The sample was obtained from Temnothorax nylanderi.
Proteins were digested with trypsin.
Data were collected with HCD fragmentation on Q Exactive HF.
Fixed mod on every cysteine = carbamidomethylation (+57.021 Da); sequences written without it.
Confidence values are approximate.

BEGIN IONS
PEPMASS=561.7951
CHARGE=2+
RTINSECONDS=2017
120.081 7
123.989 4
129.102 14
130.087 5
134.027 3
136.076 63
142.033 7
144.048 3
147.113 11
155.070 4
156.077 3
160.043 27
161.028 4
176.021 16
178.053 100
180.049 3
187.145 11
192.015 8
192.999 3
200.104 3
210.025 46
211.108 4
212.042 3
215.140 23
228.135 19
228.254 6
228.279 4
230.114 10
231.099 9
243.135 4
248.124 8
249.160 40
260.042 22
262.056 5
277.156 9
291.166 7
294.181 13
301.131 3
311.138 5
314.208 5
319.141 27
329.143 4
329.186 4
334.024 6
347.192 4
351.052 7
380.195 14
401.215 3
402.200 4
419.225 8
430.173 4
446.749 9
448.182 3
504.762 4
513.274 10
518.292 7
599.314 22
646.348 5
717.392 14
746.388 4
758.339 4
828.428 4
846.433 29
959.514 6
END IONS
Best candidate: YLEAQVQGSK 99%
Precursor mass error: +3.5 ppm; Cleavages seen: 8 of 9; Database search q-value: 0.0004; Stretches of unproven order: G8-S9
Annotated peaks:
136.076  imm. Y
249.160  a2+
846.433  y8+
717.392  y7+
129.102  y1-H2O+
147.113  y1+
277.156  b2+
419.225  y4+
291.166  y3+
518.292  y5+
959.514  y9+
311.138  internal-EAQ-H2O
130.087  y1-NH3+
646.348  y6+
828.428  y8-H2O+
402.200  y4-NH3+
329.143  internal-EAQ
401.215  y4-H2O+